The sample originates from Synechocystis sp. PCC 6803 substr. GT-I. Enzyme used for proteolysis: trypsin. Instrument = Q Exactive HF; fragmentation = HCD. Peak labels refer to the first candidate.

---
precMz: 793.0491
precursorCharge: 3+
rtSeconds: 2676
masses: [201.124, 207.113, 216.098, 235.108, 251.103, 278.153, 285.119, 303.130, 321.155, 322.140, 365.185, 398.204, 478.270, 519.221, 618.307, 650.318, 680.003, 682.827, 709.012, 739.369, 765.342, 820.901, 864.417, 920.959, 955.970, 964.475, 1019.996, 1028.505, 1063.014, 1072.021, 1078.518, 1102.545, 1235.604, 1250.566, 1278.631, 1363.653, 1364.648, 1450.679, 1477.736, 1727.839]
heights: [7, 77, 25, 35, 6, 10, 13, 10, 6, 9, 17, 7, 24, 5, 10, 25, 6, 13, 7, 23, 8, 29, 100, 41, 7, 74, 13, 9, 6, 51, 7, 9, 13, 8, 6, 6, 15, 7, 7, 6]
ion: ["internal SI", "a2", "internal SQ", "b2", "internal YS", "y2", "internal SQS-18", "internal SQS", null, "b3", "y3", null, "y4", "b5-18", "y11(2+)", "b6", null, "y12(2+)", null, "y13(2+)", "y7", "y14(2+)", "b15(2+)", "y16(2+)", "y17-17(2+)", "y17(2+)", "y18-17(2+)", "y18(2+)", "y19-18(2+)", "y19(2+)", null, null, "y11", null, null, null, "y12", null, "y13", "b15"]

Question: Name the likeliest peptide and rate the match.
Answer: AYSQSISYLESQVRN[Deamidated]GDISMK, probability 0.95

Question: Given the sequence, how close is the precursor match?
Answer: Since the calculated m/z is 793.0495, the error works out to -0.5 ppm.

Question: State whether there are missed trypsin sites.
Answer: 1 skipped, after R14.

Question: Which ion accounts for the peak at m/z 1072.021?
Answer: The peak at m/z 1072.021 belongs to y19(2+), i.e. the last 19 residues (SQSISYLESQVRNGDISMK), charge 2+.